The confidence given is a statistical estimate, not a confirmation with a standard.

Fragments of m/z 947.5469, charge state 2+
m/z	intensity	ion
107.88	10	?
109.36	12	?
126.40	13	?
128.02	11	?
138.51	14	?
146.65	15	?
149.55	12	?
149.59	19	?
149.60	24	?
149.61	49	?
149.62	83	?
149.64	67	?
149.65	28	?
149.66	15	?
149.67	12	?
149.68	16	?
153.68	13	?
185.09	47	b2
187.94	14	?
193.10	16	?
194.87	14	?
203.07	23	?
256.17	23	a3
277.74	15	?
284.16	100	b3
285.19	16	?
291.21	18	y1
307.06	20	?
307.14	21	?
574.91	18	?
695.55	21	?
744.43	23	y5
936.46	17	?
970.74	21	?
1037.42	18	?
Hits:
  (+42.01)-AAVLQQVLERPELNK(+144.10) (90%)
Formula: C81[13C]3H144N23[15N]O25
Calculated monoisotopic mass: 1893.0805 Da
Error: -0.7 ppm
Explained intensity: 25%
Bond coverage: 4 of 14
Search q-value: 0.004
Taxon: Mus musculus
Order not fixed by the main ion series: A1-A2, L4-R10, P11-N14

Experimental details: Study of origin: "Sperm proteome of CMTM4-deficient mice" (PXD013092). The biological material was derived from Mus musculus. Sample details: material: sperm; itraq mix: Cmtm4 knockout and wild type. The peptides result from digestion with trypsin. Data acquired on Q Exactive.